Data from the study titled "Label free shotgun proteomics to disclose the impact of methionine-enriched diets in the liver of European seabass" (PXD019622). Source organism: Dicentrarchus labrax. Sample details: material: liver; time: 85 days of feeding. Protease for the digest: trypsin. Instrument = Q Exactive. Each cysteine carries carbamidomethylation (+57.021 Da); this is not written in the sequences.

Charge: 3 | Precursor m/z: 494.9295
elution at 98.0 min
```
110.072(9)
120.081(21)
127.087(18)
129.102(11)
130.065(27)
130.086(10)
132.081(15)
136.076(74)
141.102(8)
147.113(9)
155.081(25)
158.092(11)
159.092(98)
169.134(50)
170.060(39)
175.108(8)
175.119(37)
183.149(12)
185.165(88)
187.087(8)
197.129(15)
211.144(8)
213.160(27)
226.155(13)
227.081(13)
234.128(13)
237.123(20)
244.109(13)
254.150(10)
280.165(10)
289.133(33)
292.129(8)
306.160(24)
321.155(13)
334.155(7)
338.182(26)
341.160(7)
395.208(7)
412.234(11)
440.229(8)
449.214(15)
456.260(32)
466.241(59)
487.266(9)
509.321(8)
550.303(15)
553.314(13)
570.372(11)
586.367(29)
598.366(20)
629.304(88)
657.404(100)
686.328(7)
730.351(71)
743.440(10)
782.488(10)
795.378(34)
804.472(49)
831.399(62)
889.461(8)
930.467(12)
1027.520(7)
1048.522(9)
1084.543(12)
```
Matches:
- VLWGPVTTYQYR [near certain]
Mods: none
Precursor error: -0.0 ppm
Share of listed intensity explained: 58%
Bonds covered: 10 of 11
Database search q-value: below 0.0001
From protein: Flavin-containing monooxygenase (LOC127350568, A0A8C4DID8)
Location: 464-475
Order not fixed by the main ion series: V1-L2
Fragment matches:
  127.087 internal GP-CO
  136.076 Imm-Y
  155.081 internal GP
  158.092 y1-NH3
  159.092 Imm-W
  169.134 internal PV-CO
  175.119 y1
  185.165 a2
  197.129 internal PV
  213.160 b2
  244.109 internal WG
  254.150 internal GPV
  292.129 internal YQ
  321.155 y2-NH3
  338.182 y2
  341.160 internal WGP
  440.229 internal WGPV
  449.214 y3-NH3
  456.260 b4
  466.241 y3
  553.314 b5
  629.304 y4
  730.351 y5
  831.399 y6
  930.467 y7
  1027.520 y8
  1084.543 y9